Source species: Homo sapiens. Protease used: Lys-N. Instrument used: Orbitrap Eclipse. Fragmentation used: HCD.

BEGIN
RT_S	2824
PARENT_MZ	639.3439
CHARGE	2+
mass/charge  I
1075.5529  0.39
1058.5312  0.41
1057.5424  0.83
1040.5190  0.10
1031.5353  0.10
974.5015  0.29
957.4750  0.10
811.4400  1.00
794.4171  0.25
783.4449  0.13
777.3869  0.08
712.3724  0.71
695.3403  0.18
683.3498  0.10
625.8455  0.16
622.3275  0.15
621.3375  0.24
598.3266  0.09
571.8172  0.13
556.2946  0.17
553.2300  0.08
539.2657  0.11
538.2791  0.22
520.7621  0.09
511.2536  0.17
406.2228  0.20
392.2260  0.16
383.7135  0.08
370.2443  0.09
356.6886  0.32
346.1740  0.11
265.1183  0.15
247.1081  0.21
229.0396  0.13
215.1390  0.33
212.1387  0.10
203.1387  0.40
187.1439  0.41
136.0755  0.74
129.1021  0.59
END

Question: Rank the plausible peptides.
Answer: KLQNNNVYTIA
Estimated probability: 99%

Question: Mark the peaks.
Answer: 203.1387: y_2, 370.2443: b_3, 598.3266: b_5, 712.3724: b_6, 356.6886: b_6^2+, 811.4400: b_7, 406.2228: b_7^2+, 974.5015: b_8, 1075.5529: b_9, 538.2791: b_9^2+, 695.3403: b_6-17, 957.4750: b_8-17, 1057.5424: b_9-18, 1058.5312: b_9-17, 783.4449: a_7, 187.1439: internal TI-28, 215.1390: internal TI, 247.1081: internal YT-18, 265.1183: internal YT, 136.0755: imm Y

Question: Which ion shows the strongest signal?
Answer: Ion: b_7. m/z: 811.4400. Corresponds to the first 7 residues (KLQNNNV), charge 1+.

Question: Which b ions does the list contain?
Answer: b3, b5, b6, b7, b8 and b9.

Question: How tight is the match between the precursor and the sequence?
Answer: The error is -3.4 ppm, given a calculated m/z of 639.3461.

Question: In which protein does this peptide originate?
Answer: AP-2 complex subunit beta (AP2B1, P63010), residues 867 to 877.